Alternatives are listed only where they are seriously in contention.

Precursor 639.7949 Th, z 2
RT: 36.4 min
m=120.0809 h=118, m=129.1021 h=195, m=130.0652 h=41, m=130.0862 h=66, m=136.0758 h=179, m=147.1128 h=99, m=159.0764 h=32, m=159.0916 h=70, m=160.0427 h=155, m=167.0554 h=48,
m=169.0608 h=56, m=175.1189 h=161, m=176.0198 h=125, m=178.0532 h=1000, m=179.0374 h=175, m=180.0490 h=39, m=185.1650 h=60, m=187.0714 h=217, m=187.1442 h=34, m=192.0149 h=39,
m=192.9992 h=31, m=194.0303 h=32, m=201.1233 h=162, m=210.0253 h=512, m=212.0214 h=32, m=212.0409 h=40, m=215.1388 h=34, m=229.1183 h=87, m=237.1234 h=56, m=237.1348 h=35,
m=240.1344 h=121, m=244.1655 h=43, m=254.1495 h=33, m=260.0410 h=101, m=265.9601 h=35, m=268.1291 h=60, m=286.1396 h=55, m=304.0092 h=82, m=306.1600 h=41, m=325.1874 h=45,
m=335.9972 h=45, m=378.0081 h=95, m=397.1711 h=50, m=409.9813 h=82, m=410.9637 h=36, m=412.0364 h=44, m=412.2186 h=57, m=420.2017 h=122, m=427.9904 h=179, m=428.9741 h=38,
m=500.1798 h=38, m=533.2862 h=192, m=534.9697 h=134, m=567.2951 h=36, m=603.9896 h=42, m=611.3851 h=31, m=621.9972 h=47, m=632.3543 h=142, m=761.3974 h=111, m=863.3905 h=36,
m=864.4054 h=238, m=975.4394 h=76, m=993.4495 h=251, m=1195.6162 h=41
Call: EGVECEVINMR
Reliability: 99%
Precursor mass error: +0.7 ppm
Explained intensity: 27%
Cleavages seen: 9 of 10
From protein: Pyruvate dehydrogenase E1 component subunit beta, mitochondrial (PDHB, P11177)
Taxon: Homo sapiens
Order not shown by the fragments: E1-G2
Labelled peaks: 159.08 (a2+), 169.06 (b2-H2O+), 175.12 (y1+), 187.07 (b2+), 268.13 (b3-H2O+), 286.14 (b3+), 306.16 (y2+), 397.17 (b4-H2O+), 420.20 (y3+), 500.18 (b5-H2O+), 533.29 (y4+), 632.35 (y5+), 761.40 (y6+), 864.41 (y7+), 975.44 (y8-H2O+), 993.45 (y8+)

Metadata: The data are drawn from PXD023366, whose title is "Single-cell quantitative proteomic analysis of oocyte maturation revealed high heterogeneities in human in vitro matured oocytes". Derived from Homo sapiens. Single oocytes lysed in RapiGest, reduced with DTT, alkylated with iodoacetamide, digested with trypsin, desalted on StageTips; label-free LC-MS/MS on a Q Exactive HF. Experimental condition: material: oocyte (single cell); time: germinal vesicle stage; treatment: none (immature). Protease for the digest: trypsin. Instrument and fragmentation method: Q Exactive HF, HCD.